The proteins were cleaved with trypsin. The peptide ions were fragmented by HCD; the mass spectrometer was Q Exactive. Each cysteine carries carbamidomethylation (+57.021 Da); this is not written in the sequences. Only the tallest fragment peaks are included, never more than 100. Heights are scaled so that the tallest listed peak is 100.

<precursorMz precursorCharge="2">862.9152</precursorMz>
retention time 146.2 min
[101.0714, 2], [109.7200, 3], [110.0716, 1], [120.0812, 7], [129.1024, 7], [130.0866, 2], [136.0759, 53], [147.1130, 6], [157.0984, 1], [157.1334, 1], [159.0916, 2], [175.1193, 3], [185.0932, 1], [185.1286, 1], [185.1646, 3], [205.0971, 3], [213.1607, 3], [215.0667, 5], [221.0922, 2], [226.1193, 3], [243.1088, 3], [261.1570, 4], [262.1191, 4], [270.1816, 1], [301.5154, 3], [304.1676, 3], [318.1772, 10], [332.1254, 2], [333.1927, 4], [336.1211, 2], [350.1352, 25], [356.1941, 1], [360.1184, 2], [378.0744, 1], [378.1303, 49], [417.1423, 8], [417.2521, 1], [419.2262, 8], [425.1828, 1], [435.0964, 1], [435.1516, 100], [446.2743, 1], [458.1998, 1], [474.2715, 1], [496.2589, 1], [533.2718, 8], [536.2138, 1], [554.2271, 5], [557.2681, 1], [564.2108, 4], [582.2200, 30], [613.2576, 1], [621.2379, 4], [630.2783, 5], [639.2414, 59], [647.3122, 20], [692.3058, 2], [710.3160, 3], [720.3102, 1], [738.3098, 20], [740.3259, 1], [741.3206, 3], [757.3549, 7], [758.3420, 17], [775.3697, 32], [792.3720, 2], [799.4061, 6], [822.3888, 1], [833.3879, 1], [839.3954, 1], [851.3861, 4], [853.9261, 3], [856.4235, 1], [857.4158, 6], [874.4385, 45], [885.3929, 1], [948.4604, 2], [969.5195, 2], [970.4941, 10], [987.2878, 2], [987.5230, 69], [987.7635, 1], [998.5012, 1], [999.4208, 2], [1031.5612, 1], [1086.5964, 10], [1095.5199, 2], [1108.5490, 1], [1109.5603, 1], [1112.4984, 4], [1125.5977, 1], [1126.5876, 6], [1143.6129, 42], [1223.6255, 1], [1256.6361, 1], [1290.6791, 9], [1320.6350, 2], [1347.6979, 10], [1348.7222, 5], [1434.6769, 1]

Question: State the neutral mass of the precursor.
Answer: From (m/z − 1.00728) × 2 we get 1723.816 Da.

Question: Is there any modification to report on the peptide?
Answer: Yes, record acetylation on the N-terminus.

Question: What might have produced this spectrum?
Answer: (ac)-GDYGFGVLVQNNTGNK (firm, 99%)

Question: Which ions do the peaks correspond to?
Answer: b(4) at 435.1516 | y(9) at 987.5230 | b(6) at 639.2414 | immonium Y at 136.0759 | b(3) at 378.1303 | y(8) at 874.4385 | y(11) at 1143.6129 | y(7) at 775.3697 | b(5) at 582.2200 | a(3) at 350.1352 | b(7) at 738.3098 | y(6) at 647.3122 | y(7)-17 at 758.3420 | y(13) at 1347.6979 | y(9)-17 at 970.4941 | y(3) at 318.1772 | y(10) at 1086.5964 | y(12) at 1290.6791 | b(4)-18 at 417.1423 | y(5) at 533.2718 | y(4) at 419.2262 | immonium F at 120.0812 | y(1)-18 at 129.1024 | y(7)-18 at 757.3549 | y(1) at 147.1130 | y(11)-17 at 1126.5876 | y(8)-17 at 857.4158 | a(5) at 554.2271 | b(2) at 215.0667 | y(2) at 261.1570 | b(8) at 851.3861 | int GFG at 262.1191 | b(5)-18 at 564.2108 | a(7) at 710.3160 | int FGV at 304.1676 | int VL at 213.1607 | int QN at 243.1088 | int VL-28 at 185.1646 | int GF at 205.0971 | int DYG at 336.1211 | y(9)-18 at 969.5195 | immonium Q at 101.0714 | b(3)-18 at 360.1184 | y(1)-17 at 130.0866 | int YG at 221.0922 | b(8)-18 at 833.3879 | int GVL at 270.1816 | int QNNT at 458.1998 | int FGVL at 417.2521 | y(8)-18 at 856.4235 | int YGFG at 425.1828 | int GV at 157.0984 | y(11)-18 at 1125.5977

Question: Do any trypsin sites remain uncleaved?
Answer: Zero.

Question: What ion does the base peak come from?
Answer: m/z: 435.1516 | Ion: b(4) | Description: the first 4 residues (GDYG), charge 1+

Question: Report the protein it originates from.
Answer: Cytoplasmic polyadenylation element-binding protein 4b (cpeb4b, A0A0G2KYC0, Danio rerio), residues 2 to 17 (not unique: other genes encoding it, 1).